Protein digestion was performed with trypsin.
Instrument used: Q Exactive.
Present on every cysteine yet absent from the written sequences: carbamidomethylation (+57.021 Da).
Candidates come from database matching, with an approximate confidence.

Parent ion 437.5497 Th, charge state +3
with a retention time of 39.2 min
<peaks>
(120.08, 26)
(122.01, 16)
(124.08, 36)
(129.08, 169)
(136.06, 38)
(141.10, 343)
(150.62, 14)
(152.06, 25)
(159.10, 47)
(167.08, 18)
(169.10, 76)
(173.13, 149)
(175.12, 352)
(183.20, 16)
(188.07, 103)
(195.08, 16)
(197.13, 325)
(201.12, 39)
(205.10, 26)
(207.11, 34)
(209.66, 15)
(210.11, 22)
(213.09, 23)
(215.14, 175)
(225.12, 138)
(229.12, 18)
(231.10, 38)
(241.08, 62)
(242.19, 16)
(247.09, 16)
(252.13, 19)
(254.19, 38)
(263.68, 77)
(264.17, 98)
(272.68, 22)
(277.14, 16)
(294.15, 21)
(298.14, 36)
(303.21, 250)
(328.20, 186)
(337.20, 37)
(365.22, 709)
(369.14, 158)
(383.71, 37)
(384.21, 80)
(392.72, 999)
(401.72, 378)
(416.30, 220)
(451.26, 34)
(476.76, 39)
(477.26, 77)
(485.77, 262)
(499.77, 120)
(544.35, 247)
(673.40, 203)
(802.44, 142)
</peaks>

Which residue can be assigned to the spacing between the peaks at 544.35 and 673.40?
Peak-to-peak difference 129.05; matches glutamate (E), residue mass 129.04.

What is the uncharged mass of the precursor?
Neutral mass: 1309.627 Da; formula: (m/z − 1.00728) × 3.

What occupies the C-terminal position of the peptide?
R = arginine.

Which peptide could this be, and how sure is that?
ELS(ph)VEEQIKR (0.99)

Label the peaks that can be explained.
175.12 y1 | 303.21 y2 | 416.30 y3 | 544.35 y4 | 272.68 y4²⁺ | 673.40 y5 | 337.20 y5²⁺ | 802.44 y6 | 401.72 y6²⁺ | 451.26 y7²⁺ | 264.17 y4-NH3²⁺ | 328.20 y5-H2O²⁺ | 392.72 y6-H2O²⁺ | 485.77 y8-H3PO4²⁺ | 225.12 b2-H2O | 215.14 a2 | 201.12 VE-CO internal | 229.12 VE internal

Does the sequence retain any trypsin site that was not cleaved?
1 found, after K9.

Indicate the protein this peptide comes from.
LIM domain and actin-binding protein 1 (Lima1, Q9ERG0), residues 733 to 742.

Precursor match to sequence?
The mass error is -0.5 ppm, as the calculated m/z is 437.5499.

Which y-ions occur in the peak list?
y1, y2, y3, y4, y5, y6 and y7.